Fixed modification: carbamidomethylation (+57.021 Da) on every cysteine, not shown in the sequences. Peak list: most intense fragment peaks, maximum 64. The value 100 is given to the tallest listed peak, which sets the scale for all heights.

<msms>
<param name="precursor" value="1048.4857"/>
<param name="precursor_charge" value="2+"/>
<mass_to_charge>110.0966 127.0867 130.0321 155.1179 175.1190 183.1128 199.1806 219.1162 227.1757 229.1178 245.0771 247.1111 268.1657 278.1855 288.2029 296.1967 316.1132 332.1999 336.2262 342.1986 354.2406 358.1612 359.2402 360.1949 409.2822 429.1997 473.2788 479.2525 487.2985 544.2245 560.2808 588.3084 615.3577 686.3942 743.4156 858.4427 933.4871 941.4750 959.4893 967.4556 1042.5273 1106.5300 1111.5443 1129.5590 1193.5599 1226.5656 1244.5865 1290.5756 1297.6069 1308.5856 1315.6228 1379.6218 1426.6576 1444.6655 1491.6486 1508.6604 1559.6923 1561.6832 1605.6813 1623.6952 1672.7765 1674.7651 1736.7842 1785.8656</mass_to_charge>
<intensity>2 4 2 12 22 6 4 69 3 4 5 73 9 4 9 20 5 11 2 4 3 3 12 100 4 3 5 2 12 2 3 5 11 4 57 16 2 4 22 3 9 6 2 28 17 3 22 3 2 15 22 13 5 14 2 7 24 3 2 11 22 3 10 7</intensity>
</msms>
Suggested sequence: M(+15.99)VILDEADSM(+15.99)TDGAQQALR (99%)
Modified residues: oxidation on M1 and oxidation on M10
Calculated mass: 2094.9562 Da
Error: +0.3 ppm
Stretches of unproven order: M1-V2
Interpreted peaks:
- y1, 175.1190
- b2-CH4SO, 183.1128
- int IL-CO, 199.1806
- a2, 219.1162
- int IL, 227.1757
- int LD, 229.1178
- int DE, 245.0771
- b2, 247.1111
- y2, 288.2029
- b3-CH4SO, 296.1967
- int DEA, 316.1132
- a3, 332.1999
- int ILD, 342.1986
- int LDE, 358.1612
- y3, 359.2402
- b3, 360.1949
- b4-CH4SO, 409.2822
- int LDEA, 429.1997
- b4, 473.2788
- y4, 487.2985
- b5, 588.3084
- y5, 615.3577
- y6, 686.3942
- y7, 743.4156
- y8, 858.4427
- y9-H2O, 941.4750
- y9, 959.4893
- y10-CH4SO, 1042.5273
- y10, 1106.5300
- y11-CH4SO, 1129.5590
- y11, 1193.5599
- y12-CH4SO, 1244.5865
- y12-H2O, 1290.5756
- y12, 1308.5856
- y13-CH4SO, 1315.6228
- y13, 1379.6218
- y14-CH4SO, 1444.6655
- y14-NH3, 1491.6486
- y14, 1508.6604
- y15-CH4SO, 1559.6923
- y15-H2O, 1605.6813
- y15, 1623.6952
- y16-CH4SO, 1672.7765
- y16, 1736.7842
- y17-CH4SO, 1785.8656

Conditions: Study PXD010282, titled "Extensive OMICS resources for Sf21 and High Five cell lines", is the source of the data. The study covers Spodoptera frugiperda and Trichoplusia ni. Sample details: strain: Sf21; material: cells; extract: tryptic peptides, high pH reversed-phase prefractionated; method: MaxQuant Andromeda peak list, HCD FTMS. Digestion: trypsin. Processing: isotope clusters collapsed and converted to charge 1; other peaks left as measured.